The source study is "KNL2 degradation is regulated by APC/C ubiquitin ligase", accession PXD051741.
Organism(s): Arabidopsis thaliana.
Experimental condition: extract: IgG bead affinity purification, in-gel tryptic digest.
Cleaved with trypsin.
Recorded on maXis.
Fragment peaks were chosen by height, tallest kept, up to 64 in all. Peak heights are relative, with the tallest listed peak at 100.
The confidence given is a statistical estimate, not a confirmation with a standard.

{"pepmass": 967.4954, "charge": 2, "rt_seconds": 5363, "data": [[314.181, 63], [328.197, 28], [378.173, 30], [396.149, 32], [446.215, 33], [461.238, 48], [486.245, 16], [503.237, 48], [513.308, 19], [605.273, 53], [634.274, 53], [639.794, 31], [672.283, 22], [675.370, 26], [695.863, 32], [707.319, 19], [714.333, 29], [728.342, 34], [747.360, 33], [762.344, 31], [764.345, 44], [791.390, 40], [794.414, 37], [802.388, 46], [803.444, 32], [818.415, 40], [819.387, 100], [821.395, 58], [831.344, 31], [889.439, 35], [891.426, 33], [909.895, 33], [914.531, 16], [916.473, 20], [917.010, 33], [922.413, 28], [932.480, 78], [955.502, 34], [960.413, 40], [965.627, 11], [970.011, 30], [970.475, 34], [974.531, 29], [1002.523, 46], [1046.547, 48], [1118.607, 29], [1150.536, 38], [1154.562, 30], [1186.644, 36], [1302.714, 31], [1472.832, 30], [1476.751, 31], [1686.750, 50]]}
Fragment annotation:
503.237: y4
634.274: y5
747.360: y6
818.415: y7
889.439: y8
1002.523: y9
1186.644: y11
461.238: b4
819.387: b8
932.480: b9
802.388: y15-NH3++
791.390: a8
Candidates: {"[Acetyl]-ATVFATDAILAALMC[Carbamidomethyl]APR": "90%"}
Modified residues: acetylation on the N-terminus and carbamidomethylation on C15; Monoisotopic mass: 1932.9801 Da; Precursor error: -2.0 ppm; Bond coverage: 9 of 17; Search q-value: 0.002; Observed mass: 1932.976 Da